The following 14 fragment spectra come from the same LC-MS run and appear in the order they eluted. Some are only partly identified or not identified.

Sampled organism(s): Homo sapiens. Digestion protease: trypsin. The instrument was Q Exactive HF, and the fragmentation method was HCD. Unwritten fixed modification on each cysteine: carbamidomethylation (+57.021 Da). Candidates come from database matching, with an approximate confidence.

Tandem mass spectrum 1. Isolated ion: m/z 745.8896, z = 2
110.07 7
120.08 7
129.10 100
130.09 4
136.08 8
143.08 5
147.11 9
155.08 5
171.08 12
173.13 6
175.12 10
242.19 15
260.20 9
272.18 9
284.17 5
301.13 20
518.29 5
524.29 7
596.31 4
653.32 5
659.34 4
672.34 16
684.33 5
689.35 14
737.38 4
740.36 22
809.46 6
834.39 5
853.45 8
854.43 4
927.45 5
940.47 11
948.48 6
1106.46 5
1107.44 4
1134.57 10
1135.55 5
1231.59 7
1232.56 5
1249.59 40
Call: LKDGEETTVEEIK
Assignment confidence: confident
Mods: none
Explained intensity: 52%
Organism: Homo sapiens
Labelled peaks:
110.07 7 unknown
120.08 7 unknown
129.10 100 y1-H2O
130.09 4 y1-NH3
136.08 8 unknown
143.08 5 unknown
147.11 9 y1
155.08 5 unknown
171.08 12 unknown
173.13 6 unknown
175.12 10 unknown
242.19 15 b2
260.20 9 y2
272.18 9 unknown
284.17 5 unknown
301.13 20 unknown
518.29 5 y4
524.29 7 unknown
596.31 4 unknown
653.32 5 unknown
659.34 4 unknown
672.34 16 unknown
684.33 5 unknown
689.35 14 y12^2
737.38 4 precursor-NH3^2
740.36 22 unknown
809.46 6 unknown
834.39 5 unknown
853.45 8 unknown
854.43 4 unknown
927.45 5 unknown
940.47 11 unknown
948.48 6 y8
1106.46 5 unknown
1107.44 4 unknown
1134.57 10 y10
1135.55 5 unknown
1231.59 7 b11
1232.56 5 y11-NH3
1249.59 40 y11

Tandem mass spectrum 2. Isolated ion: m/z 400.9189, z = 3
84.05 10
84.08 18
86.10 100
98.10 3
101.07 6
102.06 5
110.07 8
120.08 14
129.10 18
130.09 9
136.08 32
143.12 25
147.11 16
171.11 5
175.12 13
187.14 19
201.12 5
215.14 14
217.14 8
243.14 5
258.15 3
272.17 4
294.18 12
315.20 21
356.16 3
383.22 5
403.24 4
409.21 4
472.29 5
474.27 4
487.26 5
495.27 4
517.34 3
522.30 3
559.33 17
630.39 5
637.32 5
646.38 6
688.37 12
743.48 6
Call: GLTSVINQKLK
Assignment confidence: probable
Mods: none
Explained intensity: 47%
Organism: Homo sapiens
Labelled peaks:
84.05 10 imm Q-NH3
84.08 18 imm K-NH3
86.10 100 imm L/I
98.10 3 unknown
101.07 6 imm Q
102.06 5 unknown
110.07 8 unknown
120.08 14 unknown
129.10 18 y1-H2O
130.09 9 y1-NH3
136.08 32 unknown
143.12 25 a2
147.11 16 y1
171.11 5 b2
175.12 13 unknown
187.14 19 unknown
201.12 5 unknown
215.14 14 unknown
217.14 8 unknown
243.14 5 unknown
258.15 3 unknown
272.17 4 unknown
294.18 12 unknown
315.20 21 unknown
356.16 3 unknown
383.22 5 unknown
403.24 4 unknown
409.21 4 unknown
472.29 5 unknown
474.27 4 unknown
487.26 5 unknown
495.27 4 unknown
517.34 3 unknown
522.30 3 unknown
559.33 17 unknown
630.39 5 y5
637.32 5 unknown
646.38 6 unknown
688.37 12 unknown
743.48 6 y6

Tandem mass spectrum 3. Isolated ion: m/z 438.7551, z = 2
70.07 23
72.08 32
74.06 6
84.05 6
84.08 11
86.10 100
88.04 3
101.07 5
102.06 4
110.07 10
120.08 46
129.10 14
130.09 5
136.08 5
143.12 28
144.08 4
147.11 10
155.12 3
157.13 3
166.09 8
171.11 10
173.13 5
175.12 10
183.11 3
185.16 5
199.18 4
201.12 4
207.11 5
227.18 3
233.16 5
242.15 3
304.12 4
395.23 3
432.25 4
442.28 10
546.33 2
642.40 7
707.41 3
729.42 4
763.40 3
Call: FSSLPLGR
Assignment confidence: possible
Labelled peaks:
70.07 23 imm P
72.08 32 unknown
74.06 6 unknown
84.05 6 unknown
84.08 11 unknown
86.10 100 imm L/I
88.04 3 unknown
101.07 5 unknown
102.06 4 unknown
110.07 10 unknown
120.08 46 imm F
129.10 14 unknown
130.09 5 unknown
136.08 5 unknown
143.12 28 int. LG-CO
144.08 4 unknown
147.11 10 unknown
155.12 3 unknown
157.13 3 unknown
166.09 8 unknown
171.11 10 int. LG
173.13 5 int. SL-CO
175.12 10 y1
183.11 3 int. SL-H2O
185.16 5 unknown
199.18 4 unknown
201.12 4 int. SL
207.11 5 a2
227.18 3 unknown
233.16 5 unknown
242.15 3 unknown
304.12 4 b3-H2O
395.23 3 unknown
432.25 4 unknown
442.28 10 y4
546.33 2 unknown
642.40 7 y6
707.41 3 unknown
729.42 4 y7
763.40 3 unknown

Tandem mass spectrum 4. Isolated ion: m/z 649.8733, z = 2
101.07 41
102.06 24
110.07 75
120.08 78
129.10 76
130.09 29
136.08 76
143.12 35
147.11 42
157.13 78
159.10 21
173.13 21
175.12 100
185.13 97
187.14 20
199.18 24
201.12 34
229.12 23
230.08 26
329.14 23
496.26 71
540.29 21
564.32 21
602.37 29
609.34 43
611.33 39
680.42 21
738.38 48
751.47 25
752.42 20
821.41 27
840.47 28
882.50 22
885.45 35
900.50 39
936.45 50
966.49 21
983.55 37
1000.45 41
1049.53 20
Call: TTITMAHLLAAR
Assignment confidence: probable
Mods: none
Explained intensity: 16%
Organism: Homo sapiens
Labelled peaks:
101.07 41 unknown
102.06 24 unknown
110.07 75 imm H
120.08 78 unknown
129.10 76 unknown
130.09 29 unknown
136.08 76 unknown
143.12 35 unknown
147.11 42 unknown
157.13 78 unknown
159.10 21 unknown
173.13 21 unknown
175.12 100 y1
185.13 97 unknown
187.14 20 unknown
199.18 24 unknown
201.12 34 unknown
229.12 23 unknown
230.08 26 unknown
329.14 23 unknown
496.26 71 unknown
540.29 21 unknown
564.32 21 unknown
602.37 29 unknown
609.34 43 unknown
611.33 39 unknown
680.42 21 y6
738.38 48 unknown
751.47 25 unknown
752.42 20 unknown
821.41 27 unknown
840.47 28 unknown
882.50 22 y8
885.45 35 unknown
900.50 39 unknown
936.45 50 unknown
966.49 21 unknown
983.55 37 y9
1000.45 41 unknown
1049.53 20 unknown

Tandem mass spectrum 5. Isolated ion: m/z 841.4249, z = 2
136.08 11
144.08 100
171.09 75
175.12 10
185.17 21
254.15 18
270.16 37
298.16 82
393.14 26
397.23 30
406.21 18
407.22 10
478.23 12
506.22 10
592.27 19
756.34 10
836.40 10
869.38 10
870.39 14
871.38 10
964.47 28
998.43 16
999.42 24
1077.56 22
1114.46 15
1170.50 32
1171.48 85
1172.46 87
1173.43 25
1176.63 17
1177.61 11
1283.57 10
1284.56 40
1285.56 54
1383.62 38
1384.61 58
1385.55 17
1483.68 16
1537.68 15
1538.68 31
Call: YDNIVIGAGFSGHGFK
Assignment confidence: probable
Mods: none
Explained intensity: 12%
Organism: Homo sapiens
Labelled peaks:
136.08 11 imm Y
144.08 100 unknown
171.09 75 unknown
175.12 10 unknown
185.17 21 unknown
254.15 18 unknown
270.16 37 unknown
298.16 82 unknown
393.14 26 b3
397.23 30 unknown
406.21 18 unknown
407.22 10 unknown
478.23 12 a4
506.22 10 b4
592.27 19 unknown
756.34 10 unknown
836.40 10 y8
869.38 10 unknown
870.39 14 unknown
871.38 10 unknown
964.47 28 y10
998.43 16 unknown
999.42 24 unknown
1077.56 22 y11
1114.46 15 unknown
1170.50 32 unknown
1171.48 85 unknown
1172.46 87 unknown
1173.43 25 unknown
1176.63 17 y12
1177.61 11 unknown
1283.57 10 unknown
1284.56 40 unknown
1285.56 54 unknown
1383.62 38 unknown
1384.61 58 unknown
1385.55 17 unknown
1483.68 16 unknown
1537.68 15 unknown
1538.68 31 unknown

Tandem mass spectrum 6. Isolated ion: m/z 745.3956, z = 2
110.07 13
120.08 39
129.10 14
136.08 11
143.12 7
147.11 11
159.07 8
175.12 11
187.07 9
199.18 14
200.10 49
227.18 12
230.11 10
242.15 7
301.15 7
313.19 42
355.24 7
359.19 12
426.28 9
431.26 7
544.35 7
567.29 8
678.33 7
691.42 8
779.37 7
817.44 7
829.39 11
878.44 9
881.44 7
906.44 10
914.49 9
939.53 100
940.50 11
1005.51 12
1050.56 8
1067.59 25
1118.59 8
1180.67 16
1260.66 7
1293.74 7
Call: TQAALVLDCLETR
Assignment confidence: probable
Mods: only the fixed ones
Explained intensity: 11%
Organism: Homo sapiens
Labelled peaks:
110.07 13 unknown
120.08 39 unknown
129.10 14 unknown
136.08 11 unknown
143.12 7 unknown
147.11 11 unknown
159.07 8 unknown
175.12 11 y1
187.07 9 unknown
199.18 14 unknown
200.10 49 unknown
227.18 12 unknown
230.11 10 b2
242.15 7 unknown
301.15 7 b3
313.19 42 unknown
355.24 7 unknown
359.19 12 unknown
426.28 9 unknown
431.26 7 unknown
544.35 7 unknown
567.29 8 unknown
678.33 7 y5
691.42 8 unknown
779.37 7 unknown
817.44 7 unknown
829.39 11 unknown
878.44 9 unknown
881.44 7 unknown
906.44 10 y7
914.49 9 unknown
939.53 100 unknown
940.50 11 unknown
1005.51 12 y8
1050.56 8 unknown
1067.59 25 unknown
1118.59 8 y9
1180.67 16 unknown
1260.66 7 unknown
1293.74 7 unknown

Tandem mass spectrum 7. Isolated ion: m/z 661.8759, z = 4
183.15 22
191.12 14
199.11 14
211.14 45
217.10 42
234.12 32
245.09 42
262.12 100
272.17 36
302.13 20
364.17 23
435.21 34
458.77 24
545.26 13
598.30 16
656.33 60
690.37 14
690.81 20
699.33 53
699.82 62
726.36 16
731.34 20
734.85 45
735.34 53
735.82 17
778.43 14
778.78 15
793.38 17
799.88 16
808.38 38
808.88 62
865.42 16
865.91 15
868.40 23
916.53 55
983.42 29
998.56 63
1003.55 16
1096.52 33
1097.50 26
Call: TPLSALGLKPHNPADILLHPTGEPR
Assignment confidence: possible
Labelled peaks:
183.15 22 unknown
191.12 14 unknown
199.11 14 b2
211.14 45 unknown
217.10 42 unknown
234.12 32 unknown
245.09 42 unknown
262.12 100 unknown
272.17 36 y2
302.13 20 unknown
364.17 23 unknown
435.21 34 unknown
458.77 24 unknown
545.26 13 unknown
598.30 16 unknown
656.33 60 y6
690.37 14 unknown
690.81 20 unknown
699.33 53 unknown
699.82 62 unknown
726.36 16 unknown
731.34 20 unknown
734.85 45 unknown
735.34 53 unknown
735.82 17 unknown
778.43 14 y22^3
778.78 15 unknown
793.38 17 y7
799.88 16 unknown
808.38 38 unknown
808.88 62 unknown
865.42 16 unknown
865.91 15 unknown
868.40 23 unknown
916.53 55 unknown
983.42 29 unknown
998.56 63 unknown
1003.55 16 unknown
1096.52 33 unknown
1097.50 26 unknown

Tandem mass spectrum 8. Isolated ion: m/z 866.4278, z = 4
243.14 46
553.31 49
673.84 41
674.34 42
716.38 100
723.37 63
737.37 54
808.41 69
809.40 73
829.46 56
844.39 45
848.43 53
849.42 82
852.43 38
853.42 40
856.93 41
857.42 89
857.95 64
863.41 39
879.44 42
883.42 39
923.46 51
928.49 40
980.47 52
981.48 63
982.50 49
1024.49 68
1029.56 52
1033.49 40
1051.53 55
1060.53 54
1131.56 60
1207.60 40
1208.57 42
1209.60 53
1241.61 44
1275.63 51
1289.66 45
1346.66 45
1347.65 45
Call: IESSSPSVTEGQTLDLNCVVAGSAHAQVTWYR
Assignment confidence: probable
Mods: only the fixed ones
Explained intensity: 28%
Organism: Homo sapiens
Labelled peaks:
243.14 46 b2
553.31 49 unknown
673.84 41 y12^2
674.34 42 y12^2 13C
716.38 100 unknown
723.37 63 y13^2
737.37 54 unknown
808.41 69 unknown
809.40 73 unknown
829.46 56 unknown
844.39 45 y15-NH3^2
848.43 53 unknown
849.42 82 unknown
852.43 38 y6
853.42 40 unknown
856.93 41 unknown
857.42 89 unknown
857.95 64 unknown
863.41 39 unknown
879.44 42 unknown
883.42 39 unknown
923.46 51 y7
928.49 40 unknown
980.47 52 unknown
981.48 63 unknown
982.50 49 unknown
1024.49 68 unknown
1029.56 52 unknown
1033.49 40 unknown
1051.53 55 unknown
1060.53 54 y8
1131.56 60 y9
1207.60 40 unknown
1208.57 42 unknown
1209.60 53 unknown
1241.61 44 unknown
1275.63 51 y11
1289.66 45 unknown
1346.66 45 y12
1347.65 45 y12 13C

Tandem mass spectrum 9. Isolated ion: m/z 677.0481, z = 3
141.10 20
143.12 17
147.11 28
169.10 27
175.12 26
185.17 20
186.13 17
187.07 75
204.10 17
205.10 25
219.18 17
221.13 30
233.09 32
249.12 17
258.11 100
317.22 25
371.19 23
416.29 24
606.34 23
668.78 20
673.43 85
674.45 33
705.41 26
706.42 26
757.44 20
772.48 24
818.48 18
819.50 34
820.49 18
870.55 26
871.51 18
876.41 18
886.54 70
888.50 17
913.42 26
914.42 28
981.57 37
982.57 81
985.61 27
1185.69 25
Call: TMIQQQGGSIVNVGSIVGLK
Assignment confidence: probable
Mods: none
Explained intensity: 32%
Organism: Homo sapiens
Labelled peaks:
141.10 20 unknown
143.12 17 unknown
147.11 28 y1
169.10 27 unknown
175.12 26 unknown
185.17 20 unknown
186.13 17 unknown
187.07 75 unknown
204.10 17 unknown
205.10 25 a2
219.18 17 unknown
221.13 30 unknown
233.09 32 b2
249.12 17 unknown
258.11 100 unknown
317.22 25 y3
371.19 23 unknown
416.29 24 y4
606.34 23 unknown
668.78 20 unknown
673.43 85 y7
674.45 33 unknown
705.41 26 y15-H2O^2
706.42 26 unknown
757.44 20 unknown
772.48 24 unknown
818.48 18 unknown
819.50 34 unknown
820.49 18 unknown
870.55 26 unknown
871.51 18 unknown
876.41 18 unknown
886.54 70 y9
888.50 17 unknown
913.42 26 b9-H2O
914.42 28 b9-H2O 13C
981.57 37 unknown
982.57 81 unknown
985.61 27 y10
1185.69 25 unknown

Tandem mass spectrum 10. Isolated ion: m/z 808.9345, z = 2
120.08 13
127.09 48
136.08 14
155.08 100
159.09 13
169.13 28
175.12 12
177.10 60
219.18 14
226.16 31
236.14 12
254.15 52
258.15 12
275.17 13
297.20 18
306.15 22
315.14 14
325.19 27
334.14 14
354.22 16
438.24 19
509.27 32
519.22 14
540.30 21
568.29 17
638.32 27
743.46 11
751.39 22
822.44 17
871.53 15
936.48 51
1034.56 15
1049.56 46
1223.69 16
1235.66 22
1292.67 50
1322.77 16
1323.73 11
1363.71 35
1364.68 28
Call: GPVAGWINALEAYQK
Assignment confidence: confident
Mods: none
Explained intensity: 67%
Organism: Homo sapiens
Labelled peaks:
120.08 13 unknown
127.09 48 a2
136.08 14 imm Y
155.08 100 b2
159.09 13 imm W
169.13 28 unknown
175.12 12 unknown
177.10 60 unknown
219.18 14 unknown
226.16 31 a3
236.14 12 b3-H2O
254.15 52 b3
258.15 12 y2-NH3
275.17 13 y2
297.20 18 unknown
306.15 22 unknown
315.14 14 unknown
325.19 27 b4
334.14 14 unknown
354.22 16 unknown
438.24 19 y3
509.27 32 y4
519.22 14 unknown
540.30 21 a6
568.29 17 b6
638.32 27 y5
743.46 11 unknown
751.39 22 y6
822.44 17 y7
871.53 15 unknown
936.48 51 y8
1034.56 15 unknown
1049.56 46 y9
1223.69 16 unknown
1235.66 22 y10
1292.67 50 y11
1322.77 16 unknown
1323.73 11 unknown
1363.71 35 y12
1364.68 28 unknown

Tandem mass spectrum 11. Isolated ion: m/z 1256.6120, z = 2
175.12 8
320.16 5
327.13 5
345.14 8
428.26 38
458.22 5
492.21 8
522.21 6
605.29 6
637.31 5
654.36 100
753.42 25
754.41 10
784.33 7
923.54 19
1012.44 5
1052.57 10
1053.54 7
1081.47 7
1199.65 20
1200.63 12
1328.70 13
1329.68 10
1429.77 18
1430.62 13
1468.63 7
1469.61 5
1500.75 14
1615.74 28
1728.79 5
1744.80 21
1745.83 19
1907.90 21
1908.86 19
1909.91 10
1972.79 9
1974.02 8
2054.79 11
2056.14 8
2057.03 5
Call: IGDTAFYEDATEFEGLVPEPGVR
Assignment confidence: confident
Mods: none
Explained intensity: 53%
Organism: Homo sapiens
Labelled peaks:
175.12 8 y1
320.16 5 int. TAF
327.13 5 unknown
345.14 8 int. GDTA
428.26 38 y4
458.22 5 b5
492.21 8 unknown
522.21 6 unknown
605.29 6 b6
637.31 5 unknown
654.36 100 y6
753.42 25 y7
754.41 10 unknown
784.33 7 unknown
923.54 19 y9
1012.44 5 b9
1052.57 10 y10
1053.54 7 unknown
1081.47 7 unknown
1199.65 20 y11
1200.63 12 unknown
1328.70 13 y12
1329.68 10 unknown
1429.77 18 unknown
1430.62 13 unknown
1468.63 7 unknown
1469.61 5 unknown
1500.75 14 y14
1615.74 28 unknown
1728.79 5 unknown
1744.80 21 unknown
1745.83 19 unknown
1907.90 21 y17
1908.86 19 unknown
1909.91 10 unknown
1972.79 9 unknown
1974.02 8 unknown
2054.79 11 unknown
2056.14 8 unknown
2057.03 5 unknown

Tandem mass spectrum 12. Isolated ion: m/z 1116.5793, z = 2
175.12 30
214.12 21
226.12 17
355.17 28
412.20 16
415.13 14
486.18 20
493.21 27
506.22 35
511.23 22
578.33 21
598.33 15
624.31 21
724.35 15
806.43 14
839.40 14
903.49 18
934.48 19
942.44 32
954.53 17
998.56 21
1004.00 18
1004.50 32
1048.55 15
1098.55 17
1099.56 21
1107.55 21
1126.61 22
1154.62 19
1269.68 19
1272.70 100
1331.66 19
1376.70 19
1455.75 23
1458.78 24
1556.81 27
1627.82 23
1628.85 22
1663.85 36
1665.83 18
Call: VNYEVATWDSIATALSLNHK
Assignment confidence: probable
Mods: none
Explained intensity: 21%
Organism: Homo sapiens
Labelled peaks:
175.12 30 unknown
214.12 21 b2
226.12 17 unknown
355.17 28 unknown
412.20 16 unknown
415.13 14 unknown
486.18 20 unknown
493.21 27 unknown
506.22 35 b4
511.23 22 unknown
578.33 21 unknown
598.33 15 y5
624.31 21 unknown
724.35 15 unknown
806.43 14 unknown
839.40 14 unknown
903.49 18 unknown
934.48 19 unknown
942.44 32 unknown
954.53 17 y9
998.56 21 unknown
1004.00 18 unknown
1004.50 32 unknown
1048.55 15 unknown
1098.55 17 unknown
1099.56 21 unknown
1107.55 21 precursor-H2O^2
1126.61 22 unknown
1154.62 19 unknown
1269.68 19 y12
1272.70 100 unknown
1331.66 19 unknown
1376.70 19 unknown
1455.75 23 y13
1458.78 24 unknown
1556.81 27 y14
1627.82 23 y15
1628.85 22 unknown
1663.85 36 unknown
1665.83 18 unknown

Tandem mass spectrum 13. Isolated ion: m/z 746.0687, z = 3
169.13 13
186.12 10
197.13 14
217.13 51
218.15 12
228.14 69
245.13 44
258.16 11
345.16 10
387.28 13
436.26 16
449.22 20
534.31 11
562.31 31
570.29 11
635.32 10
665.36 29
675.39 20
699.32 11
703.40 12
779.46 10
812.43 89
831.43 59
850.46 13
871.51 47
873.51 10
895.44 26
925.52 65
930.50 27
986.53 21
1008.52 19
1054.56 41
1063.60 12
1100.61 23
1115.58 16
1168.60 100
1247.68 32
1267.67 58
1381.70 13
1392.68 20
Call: WVDPNSPVLLEDPVLCALAK
Assignment confidence: probable
Mods: only the fixed ones
Explained intensity: 20%
Labelled peaks:
169.13 13 unknown
186.12 10 unknown
197.13 14 unknown
217.13 51 unknown
218.15 12 y2
228.14 69 unknown
245.13 44 unknown
258.16 11 unknown
345.16 10 int. LCA
387.28 13 unknown
436.26 16 y8^2
449.22 20 unknown
534.31 11 unknown
562.31 31 y5
570.29 11 unknown
635.32 10 unknown
665.36 29 unknown
675.39 20 y6
699.32 11 b6
703.40 12 unknown
779.46 10 unknown
812.43 89 unknown
831.43 59 unknown
850.46 13 unknown
871.51 47 y8
873.51 10 unknown
895.44 26 b8
925.52 65 unknown
930.50 27 unknown
986.53 21 y9
1008.52 19 b9
1054.56 41 unknown
1063.60 12 unknown
1100.61 23 unknown
1115.58 16 y10
1168.60 100 unknown
1247.68 32 unknown
1267.67 58 unknown
1381.70 13 unknown
1392.68 20 unknown

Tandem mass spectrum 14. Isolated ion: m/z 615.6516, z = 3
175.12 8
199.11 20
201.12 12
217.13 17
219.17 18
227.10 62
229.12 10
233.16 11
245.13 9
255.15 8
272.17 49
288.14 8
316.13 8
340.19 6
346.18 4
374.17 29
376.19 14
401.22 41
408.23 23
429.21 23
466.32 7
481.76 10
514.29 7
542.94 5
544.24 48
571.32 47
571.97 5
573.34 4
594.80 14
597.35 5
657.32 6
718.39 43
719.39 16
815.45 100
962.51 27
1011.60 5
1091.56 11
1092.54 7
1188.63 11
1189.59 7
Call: (-17.03)-QGFIDLPEFPFGLEPR
Assignment confidence: confident
Mods: cyclisation to pyroglutamate on the N-terminus
Explained intensity: 86%
Organism: Homo sapiens
Labelled peaks:
175.12 8 y1
199.11 20 int. PE-CO
201.12 12 int. ID-CO
217.13 17 int. FP-CO
219.17 18 unknown
227.10 62 int. PE
229.12 10 int. ID
233.16 11 unknown
245.13 9 int. FP
255.15 8 y2-NH3
272.17 49 y2
288.14 8 a3
316.13 8 b3
340.19 6 int. LPE
346.18 4 unknown
374.17 29 int. PEF
376.19 14 int. FID
401.22 41 y3
408.23 23 y7^2
429.21 23 b4
466.32 7 unknown
481.76 10 y8^2
514.29 7 y4
542.94 5 unknown
544.24 48 b5
571.32 47 y5
571.97 5 unknown
573.34 4 unknown
594.80 14 y10^2
597.35 5 unknown
657.32 6 b6
718.39 43 y6
719.39 16 unknown
815.45 100 y7
962.51 27 y8
1011.60 5 unknown
1091.56 11 y9
1092.54 7 unknown
1188.63 11 unknown
1189.59 7 unknown